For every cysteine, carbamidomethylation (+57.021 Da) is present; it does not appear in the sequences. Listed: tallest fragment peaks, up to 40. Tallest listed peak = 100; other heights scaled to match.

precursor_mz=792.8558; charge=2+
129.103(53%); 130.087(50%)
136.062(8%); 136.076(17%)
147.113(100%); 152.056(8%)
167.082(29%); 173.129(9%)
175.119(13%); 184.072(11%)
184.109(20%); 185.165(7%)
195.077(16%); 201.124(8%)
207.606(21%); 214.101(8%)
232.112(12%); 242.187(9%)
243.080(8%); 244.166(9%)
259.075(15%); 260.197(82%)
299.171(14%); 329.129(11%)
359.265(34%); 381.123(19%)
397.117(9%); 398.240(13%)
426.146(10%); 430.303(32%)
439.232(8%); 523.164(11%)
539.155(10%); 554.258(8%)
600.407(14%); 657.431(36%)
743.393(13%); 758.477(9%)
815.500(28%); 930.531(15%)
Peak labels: 129.103 is y1-H2O+, 130.087 is y1-NH3+, 147.113 is y1+, 232.112 is a2+, 242.187 is y2-H2O+, 243.080 is b2-NH3+, 260.197 is y2+, 299.171 is int GGLA, 329.129 is b3-H3PO4+, 359.265 is y3+, 430.303 is y4+, 600.407 is y6+, 657.431 is y7+, 758.477 is y8+, 815.500 is y9+, 930.531 is y10+
Likeliest peptide: QMS[Phospho]NNDGTGGLAVIK
Est. probability: 0.99
Chemical formula: C61H106N19O26PS; Theoretical neutral mass: 1583.7015 Da; Precursor mass error: -2.8 ppm; Matched intensity: 63%; Cleavages seen: 9 of 14; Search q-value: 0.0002; Protein match: non-specific serine/threonine protein kinase (vel, Q7RYQ4); Protein positions: 76-90; Organism: Neurospora crassa

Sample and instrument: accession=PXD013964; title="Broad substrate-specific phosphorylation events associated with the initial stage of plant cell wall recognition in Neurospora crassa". The sample comes from Neurospora crassa. Experimental condition: strain: FGSC 2489; genotype: wild type; medium: Vogel's salts, pre-grown on 2% sucrose; treatment: glucomannodextrins; dose: 2 mM; time: 2 minute; extract: IMAC phosphopeptide enrichment. Digestion was done with trypsin. Spectrometer: Q Exactive.